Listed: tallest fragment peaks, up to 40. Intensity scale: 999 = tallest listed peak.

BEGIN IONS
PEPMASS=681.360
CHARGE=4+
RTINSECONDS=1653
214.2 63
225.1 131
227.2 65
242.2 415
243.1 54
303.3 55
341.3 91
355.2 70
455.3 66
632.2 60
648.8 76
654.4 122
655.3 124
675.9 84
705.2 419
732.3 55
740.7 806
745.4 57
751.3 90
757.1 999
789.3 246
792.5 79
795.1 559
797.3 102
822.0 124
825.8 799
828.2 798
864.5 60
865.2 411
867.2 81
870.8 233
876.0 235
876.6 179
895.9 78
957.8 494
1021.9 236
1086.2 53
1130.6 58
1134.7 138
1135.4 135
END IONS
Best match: IQVNPEKYTGIATGFRTTIAEEGAR
ID confidence: 0.99
Other contenders: -
Molecular formula: C119H192N34O39 | Theoretical neutral mass: 2721.4086 Da | Matched intensity: 80% | Bonds covered: 16 of 24 | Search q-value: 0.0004 | Neutral mass: 2721.411 Da | Order not shown by the fragments: G14-T18, A20-E22, G23-R25
Identified fragments:
y3: 303.3
y6: 632.2
y7: 745.4
y12(2+): 654.4
y13(2+): 705.2
y14(2+): 740.7
y15(2+): 797.3
y16(2+): 825.8
y17(2+): 876.0
y18(2+): 957.8
y19(2+): 1021.9
y20(2+): 1086.2
y21(2+): 1134.7
y21(3+): 757.1
y22(3+): 795.1
y23(3+): 828.2
y24(3+): 870.8
b2: 242.2
b3: 341.3
b4: 455.3
b10: 1130.6
y17-H2O(2+): 867.2
b2-NH3: 225.1
b7-NH3: 792.5
b12-H2O(2+): 648.8
a2: 214.2

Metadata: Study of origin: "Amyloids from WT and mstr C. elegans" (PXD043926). Organism(s): Caenorhabditis elegans. The peptides result from digestion with trypsin. Setup: Orbitrap Fusion Lumos, HCD. MS2 resolution: low (0.5 m/z tolerance).